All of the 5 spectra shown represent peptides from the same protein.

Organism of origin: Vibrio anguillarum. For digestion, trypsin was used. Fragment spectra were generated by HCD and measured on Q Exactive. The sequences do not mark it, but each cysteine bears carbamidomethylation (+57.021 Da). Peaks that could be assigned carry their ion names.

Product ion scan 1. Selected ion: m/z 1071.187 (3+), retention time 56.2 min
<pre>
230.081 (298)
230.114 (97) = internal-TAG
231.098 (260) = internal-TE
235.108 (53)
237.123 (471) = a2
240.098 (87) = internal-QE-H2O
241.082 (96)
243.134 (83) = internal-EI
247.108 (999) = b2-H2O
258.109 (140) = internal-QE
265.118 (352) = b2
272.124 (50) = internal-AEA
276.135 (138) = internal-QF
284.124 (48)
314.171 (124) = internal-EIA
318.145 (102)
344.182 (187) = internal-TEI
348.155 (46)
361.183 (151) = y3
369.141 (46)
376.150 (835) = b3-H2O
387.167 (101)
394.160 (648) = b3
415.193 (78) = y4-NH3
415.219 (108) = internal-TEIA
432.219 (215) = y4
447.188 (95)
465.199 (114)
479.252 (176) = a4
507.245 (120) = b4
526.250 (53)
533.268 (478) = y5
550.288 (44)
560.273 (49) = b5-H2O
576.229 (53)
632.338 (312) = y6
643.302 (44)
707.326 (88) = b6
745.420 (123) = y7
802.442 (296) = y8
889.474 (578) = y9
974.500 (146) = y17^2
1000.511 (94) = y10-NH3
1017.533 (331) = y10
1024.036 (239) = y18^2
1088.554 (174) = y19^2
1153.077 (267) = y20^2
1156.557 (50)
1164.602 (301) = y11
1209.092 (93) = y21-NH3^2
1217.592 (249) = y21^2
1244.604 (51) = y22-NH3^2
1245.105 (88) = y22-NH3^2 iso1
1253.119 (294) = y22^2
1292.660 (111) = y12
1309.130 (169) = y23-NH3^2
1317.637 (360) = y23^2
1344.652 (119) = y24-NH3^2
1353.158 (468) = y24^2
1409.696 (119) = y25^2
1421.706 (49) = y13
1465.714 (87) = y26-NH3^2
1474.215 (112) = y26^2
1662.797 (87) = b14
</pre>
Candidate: YTEIAEAEEEVREIQEQFQSGLVTAGER (very strong)

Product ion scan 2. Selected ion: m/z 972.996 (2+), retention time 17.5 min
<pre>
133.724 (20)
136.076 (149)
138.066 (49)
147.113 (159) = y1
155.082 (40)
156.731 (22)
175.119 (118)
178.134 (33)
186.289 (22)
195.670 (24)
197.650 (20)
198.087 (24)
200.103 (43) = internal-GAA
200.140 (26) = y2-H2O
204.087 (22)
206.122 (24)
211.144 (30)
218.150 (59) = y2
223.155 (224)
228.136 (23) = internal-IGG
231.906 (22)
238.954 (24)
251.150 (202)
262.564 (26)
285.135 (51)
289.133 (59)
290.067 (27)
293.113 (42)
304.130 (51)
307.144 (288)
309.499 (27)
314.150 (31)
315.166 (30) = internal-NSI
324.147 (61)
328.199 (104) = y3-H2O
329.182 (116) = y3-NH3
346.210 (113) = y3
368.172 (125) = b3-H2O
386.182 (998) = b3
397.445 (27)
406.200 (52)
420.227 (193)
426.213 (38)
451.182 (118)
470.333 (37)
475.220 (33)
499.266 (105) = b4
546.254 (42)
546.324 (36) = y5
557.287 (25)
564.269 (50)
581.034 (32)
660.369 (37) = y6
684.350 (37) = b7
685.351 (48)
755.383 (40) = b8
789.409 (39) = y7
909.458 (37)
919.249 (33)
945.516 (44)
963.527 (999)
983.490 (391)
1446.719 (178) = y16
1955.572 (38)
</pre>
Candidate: TFHIGGAASTAAAENSIQAK (very strong)

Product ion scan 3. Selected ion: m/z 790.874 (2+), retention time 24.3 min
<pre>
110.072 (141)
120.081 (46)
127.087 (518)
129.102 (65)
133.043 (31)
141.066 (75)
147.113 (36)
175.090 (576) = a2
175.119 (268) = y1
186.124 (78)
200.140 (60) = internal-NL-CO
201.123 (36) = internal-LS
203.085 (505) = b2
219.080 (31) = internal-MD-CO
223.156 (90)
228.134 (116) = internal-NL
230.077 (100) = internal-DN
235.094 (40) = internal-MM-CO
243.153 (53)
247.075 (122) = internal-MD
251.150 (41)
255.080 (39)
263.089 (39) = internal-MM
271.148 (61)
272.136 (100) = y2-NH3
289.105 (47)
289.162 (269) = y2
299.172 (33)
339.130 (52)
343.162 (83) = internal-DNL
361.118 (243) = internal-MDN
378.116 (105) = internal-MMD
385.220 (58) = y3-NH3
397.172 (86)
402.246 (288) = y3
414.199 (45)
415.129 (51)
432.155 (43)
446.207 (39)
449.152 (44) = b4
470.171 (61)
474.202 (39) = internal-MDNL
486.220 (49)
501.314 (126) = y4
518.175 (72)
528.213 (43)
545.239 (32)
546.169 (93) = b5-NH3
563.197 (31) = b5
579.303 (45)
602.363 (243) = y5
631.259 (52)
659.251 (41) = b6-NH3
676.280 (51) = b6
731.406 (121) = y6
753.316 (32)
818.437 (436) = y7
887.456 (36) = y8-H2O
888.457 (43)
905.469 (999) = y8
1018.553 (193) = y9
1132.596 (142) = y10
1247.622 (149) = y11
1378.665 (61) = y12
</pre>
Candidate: AMMDNLSSETVINR (very strong)

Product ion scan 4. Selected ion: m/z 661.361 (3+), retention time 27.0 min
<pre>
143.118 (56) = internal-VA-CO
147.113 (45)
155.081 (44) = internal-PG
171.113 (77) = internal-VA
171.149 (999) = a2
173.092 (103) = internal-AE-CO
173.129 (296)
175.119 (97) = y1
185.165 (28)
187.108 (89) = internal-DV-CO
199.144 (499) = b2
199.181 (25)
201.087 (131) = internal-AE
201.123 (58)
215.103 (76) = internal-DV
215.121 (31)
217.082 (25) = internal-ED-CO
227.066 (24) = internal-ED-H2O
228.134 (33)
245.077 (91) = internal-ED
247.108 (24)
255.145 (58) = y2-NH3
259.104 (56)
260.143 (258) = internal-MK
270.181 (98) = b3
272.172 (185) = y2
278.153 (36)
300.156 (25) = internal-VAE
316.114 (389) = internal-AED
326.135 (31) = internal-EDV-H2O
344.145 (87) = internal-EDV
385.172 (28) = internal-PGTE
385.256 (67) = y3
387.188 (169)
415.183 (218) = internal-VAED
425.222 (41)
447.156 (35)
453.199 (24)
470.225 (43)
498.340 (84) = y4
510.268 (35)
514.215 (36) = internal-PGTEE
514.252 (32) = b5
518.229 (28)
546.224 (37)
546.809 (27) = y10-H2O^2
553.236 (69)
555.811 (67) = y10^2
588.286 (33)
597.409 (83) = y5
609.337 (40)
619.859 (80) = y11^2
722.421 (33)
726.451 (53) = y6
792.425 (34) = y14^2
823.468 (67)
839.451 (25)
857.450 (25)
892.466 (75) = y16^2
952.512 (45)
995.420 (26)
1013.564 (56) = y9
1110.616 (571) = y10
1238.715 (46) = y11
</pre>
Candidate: VVAEDVMKPGTEEVLIPR (very strong)

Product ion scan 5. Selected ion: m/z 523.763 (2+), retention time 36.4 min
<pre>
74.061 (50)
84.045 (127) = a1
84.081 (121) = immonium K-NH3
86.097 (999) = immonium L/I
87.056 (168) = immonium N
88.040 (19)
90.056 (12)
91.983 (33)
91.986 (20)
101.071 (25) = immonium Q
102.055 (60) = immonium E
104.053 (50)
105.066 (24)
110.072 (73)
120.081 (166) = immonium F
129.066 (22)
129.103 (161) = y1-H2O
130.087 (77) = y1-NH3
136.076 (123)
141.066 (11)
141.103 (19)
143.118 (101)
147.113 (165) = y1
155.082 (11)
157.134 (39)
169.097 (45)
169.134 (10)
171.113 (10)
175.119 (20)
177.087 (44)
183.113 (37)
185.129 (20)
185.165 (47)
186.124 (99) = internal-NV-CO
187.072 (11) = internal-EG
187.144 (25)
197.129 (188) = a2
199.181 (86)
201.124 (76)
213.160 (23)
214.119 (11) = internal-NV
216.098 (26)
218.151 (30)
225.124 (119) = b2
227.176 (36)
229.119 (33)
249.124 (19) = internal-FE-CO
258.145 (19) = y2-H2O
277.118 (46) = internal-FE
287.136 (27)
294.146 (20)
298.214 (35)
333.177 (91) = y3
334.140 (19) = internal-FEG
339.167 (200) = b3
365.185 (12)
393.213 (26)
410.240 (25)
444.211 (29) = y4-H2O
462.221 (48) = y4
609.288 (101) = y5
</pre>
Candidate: (pyro)-QLNVFEGEK (very strong)

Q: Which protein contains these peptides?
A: DNA-directed RNA polymerase subunit beta' (rpoC, A0A191W0Z3).

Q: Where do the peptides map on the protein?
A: YTEIAEAEEEVREIQEQFQSGLVTAGER (651-678), AMMDNLSSETVINR (696-709), VVAEDVMKPGTEEVLIPR (843-860), TFHIGGAASTAAAENSIQAK (934-953), QLNVFEGEK (1194-1202).

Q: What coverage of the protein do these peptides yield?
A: Out of 1400 residues, 89; that is 6%.